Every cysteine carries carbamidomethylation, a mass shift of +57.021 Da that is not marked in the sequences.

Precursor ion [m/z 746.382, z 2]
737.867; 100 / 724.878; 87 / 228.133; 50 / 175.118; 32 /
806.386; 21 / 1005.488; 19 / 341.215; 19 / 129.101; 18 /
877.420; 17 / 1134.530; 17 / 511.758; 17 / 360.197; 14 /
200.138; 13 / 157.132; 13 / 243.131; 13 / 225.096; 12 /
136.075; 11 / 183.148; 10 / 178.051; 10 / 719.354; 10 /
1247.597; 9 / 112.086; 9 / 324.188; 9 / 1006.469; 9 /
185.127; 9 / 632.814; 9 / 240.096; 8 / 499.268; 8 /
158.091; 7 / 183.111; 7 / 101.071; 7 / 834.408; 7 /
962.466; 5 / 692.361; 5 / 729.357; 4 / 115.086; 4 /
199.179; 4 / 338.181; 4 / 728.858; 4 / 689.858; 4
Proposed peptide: (+43.01)-AILEQASGYRGQR
Conf.: low, 40%
Also possible: something unlisted (low, 60%)
Marked peaks: {"175.118": "y1", "360.197": "y3", "511.758": "y9(2+)", "632.814": "y11(2+)", "228.133": "b2", "341.215": "b3", "158.091": "y1-NH3", "499.268": "y4-NH3", "719.354": "y6-NH3", "806.386": "y7-NH3", "877.420": "y8-NH3", "1005.488": "y9-NH3", "1134.530": "y10-NH3", "1247.597": "y11-NH3", "200.138": "a2", "737.867": "prec-NH3(2+)", "243.131": "LE internal", "101.071": "immonium Q", "112.086": "immonium R-NH3", "136.075": "immonium Y"}

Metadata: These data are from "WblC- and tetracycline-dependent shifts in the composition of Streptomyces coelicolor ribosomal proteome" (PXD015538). The sample is from Streptomyces coelicolor A3(2). The study tests whether the antibiotic-responsive transcription factor WblC (WhiB7) changes the protein composition of ribosomes during tetracycline stress in Streptomyces coelicolor. 70S ribosome fractions from untreated wild type, tetracycline-treated wild type and tetracycline-treated ΔwblC cells were compared by label-free quantitative proteomics. The sample: strain: A3(2); material: 70S ribosome fraction; genotype: wblC deletion mutant; treatment: tetracycline; dose: 0.25 µg/ml; time: 2 h. The digesting enzyme was trypsin. Instrument = Q Exactive; fragmentation = HCD.